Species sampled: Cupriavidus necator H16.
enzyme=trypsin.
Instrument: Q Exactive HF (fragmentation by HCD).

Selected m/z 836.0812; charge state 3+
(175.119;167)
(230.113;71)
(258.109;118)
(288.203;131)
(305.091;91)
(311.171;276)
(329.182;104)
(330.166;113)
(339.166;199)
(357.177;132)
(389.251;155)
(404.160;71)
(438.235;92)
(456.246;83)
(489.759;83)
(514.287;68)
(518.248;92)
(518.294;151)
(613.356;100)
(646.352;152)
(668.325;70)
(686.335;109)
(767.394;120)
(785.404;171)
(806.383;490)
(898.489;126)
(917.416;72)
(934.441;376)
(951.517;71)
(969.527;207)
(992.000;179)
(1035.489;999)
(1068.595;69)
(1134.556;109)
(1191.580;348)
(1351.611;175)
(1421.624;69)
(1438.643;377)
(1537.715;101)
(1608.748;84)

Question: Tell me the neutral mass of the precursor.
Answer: From (m/z − 1.00728) × 3 we get 2505.222 Da.

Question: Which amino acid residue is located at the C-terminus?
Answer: R, that is, arginine.

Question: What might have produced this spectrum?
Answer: EAGVVTEVIAVSC(+57.02)GVTQC(+57.02)QETLR (0.99)

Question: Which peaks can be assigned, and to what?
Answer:
1035.489  y(8)
806.383  y(6)
1438.643  y(12)
934.441  y(7)
1191.580  y(10)
969.527  b(10)
339.166  b(4)-H2O
1351.611  y(11)
785.404  b(8)
175.119  y(1)
389.251  y(3)
646.352  y(5)
518.294  y(4)
357.177  b(4)
288.203  y(2)
898.489  b(9)
767.394  b(8)-H2O
258.109  b(3)
330.166  int VTE
686.335  b(7)
1134.556  y(9)
329.182  a(4)
1537.715  y(13)
438.235  b(5)-H2O
518.248  y(8)²⁺
305.091  int SC(+57.02)G
1608.748  y(14)
456.246  b(5)
917.416  y(7)-NH3
230.113  a(3)
404.160  int VSC(+57.02)G
951.517  b(10)-H2O
668.325  b(7)-H2O
1068.595  b(11)
1421.624  y(12)-NH3